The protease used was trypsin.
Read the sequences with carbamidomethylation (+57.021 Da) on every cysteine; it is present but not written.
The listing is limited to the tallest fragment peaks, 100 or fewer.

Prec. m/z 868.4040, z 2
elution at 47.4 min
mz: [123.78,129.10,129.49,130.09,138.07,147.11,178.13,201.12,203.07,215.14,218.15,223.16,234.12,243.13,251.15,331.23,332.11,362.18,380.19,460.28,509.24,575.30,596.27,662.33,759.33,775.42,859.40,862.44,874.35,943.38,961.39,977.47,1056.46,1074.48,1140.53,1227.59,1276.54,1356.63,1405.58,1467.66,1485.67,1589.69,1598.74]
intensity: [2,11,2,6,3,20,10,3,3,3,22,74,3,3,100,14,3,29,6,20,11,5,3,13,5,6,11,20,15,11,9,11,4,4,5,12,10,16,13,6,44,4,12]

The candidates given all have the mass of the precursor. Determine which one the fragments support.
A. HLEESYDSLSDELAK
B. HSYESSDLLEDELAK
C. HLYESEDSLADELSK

Best fit: A
Series b and y, matched ions: 25 for A, 9 for B and 13 for C.

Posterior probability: 99%
Annotated peaks: 129.10 = y1-H2O; 130.09 = y1-NH3; 147.11 = y1; 201.12 = y2-NH3; 203.07 = DS internal; 215.14 = LE-CO internal; 218.15 = y2; 223.16 = a2; 243.13 = LE internal; 251.15 = b2; 331.23 = y3; 332.11 = SDE internal; 362.18 = b3-H2O; 380.19 = b3; 460.28 = y4; 509.24 = b4; 575.30 = y5; 596.27 = b5; 662.33 = y6; 759.33 = b6; 775.42 = y7; 859.40 = prec-H2O++; 862.44 = y8; 874.35 = b7; 943.38 = b8-H2O; 961.39 = b8; 977.47 = y9; 1056.46 = b9-H2O; 1074.48 = b9; 1140.53 = y10; 1227.59 = y11; 1276.54 = b11; 1356.63 = y12; 1405.58 = b12; 1467.66 = y13-H2O; 1485.67 = y13; 1589.69 = b14; 1598.74 = y14